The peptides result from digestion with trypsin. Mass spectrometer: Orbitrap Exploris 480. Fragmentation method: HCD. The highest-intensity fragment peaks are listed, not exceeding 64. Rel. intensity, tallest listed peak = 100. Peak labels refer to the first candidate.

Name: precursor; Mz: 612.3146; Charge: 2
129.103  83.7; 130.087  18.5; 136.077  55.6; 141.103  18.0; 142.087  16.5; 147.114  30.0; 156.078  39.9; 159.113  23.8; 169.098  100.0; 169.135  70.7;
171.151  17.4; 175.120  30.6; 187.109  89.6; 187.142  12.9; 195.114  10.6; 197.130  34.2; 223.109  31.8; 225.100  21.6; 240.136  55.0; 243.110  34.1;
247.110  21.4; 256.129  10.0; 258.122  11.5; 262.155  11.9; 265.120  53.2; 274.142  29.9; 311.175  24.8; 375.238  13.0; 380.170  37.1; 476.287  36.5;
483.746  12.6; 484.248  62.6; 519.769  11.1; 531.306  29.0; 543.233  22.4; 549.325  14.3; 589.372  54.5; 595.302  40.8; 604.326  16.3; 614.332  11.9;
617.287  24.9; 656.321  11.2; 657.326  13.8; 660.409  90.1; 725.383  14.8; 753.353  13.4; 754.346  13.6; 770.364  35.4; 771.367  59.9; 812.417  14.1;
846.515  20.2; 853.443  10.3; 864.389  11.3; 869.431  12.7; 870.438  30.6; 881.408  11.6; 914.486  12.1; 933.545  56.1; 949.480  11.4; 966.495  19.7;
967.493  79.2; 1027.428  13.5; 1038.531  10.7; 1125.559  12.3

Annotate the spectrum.
y1 = 156.078, y2 = 243.110, y3 = 380.170, y4 = 543.233, y5 = 656.321, y6 = 770.364, y7 = 869.431, y8 = 966.495, y8^2 = 483.746, b2 = 187.109, y2-18 = 225.100, b2-18 = 169.098, b3-18 = 240.136, a2 = 159.113, internal-SAP = 256.129, internal-PVN = 311.175, immonium Y = 136.077

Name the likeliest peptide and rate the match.
VSAPVNLYHSH
Confidence: 0.99

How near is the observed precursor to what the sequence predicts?
Expected m/z 612.3120; deviation +4.2 ppm.

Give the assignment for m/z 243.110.
That peak, m/z 243.110, is y2: the last 2 residues (SH), charge 1+.

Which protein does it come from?
Egg-specific protein (693022, Q17219), residues 490 to 500.

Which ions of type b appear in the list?
b2.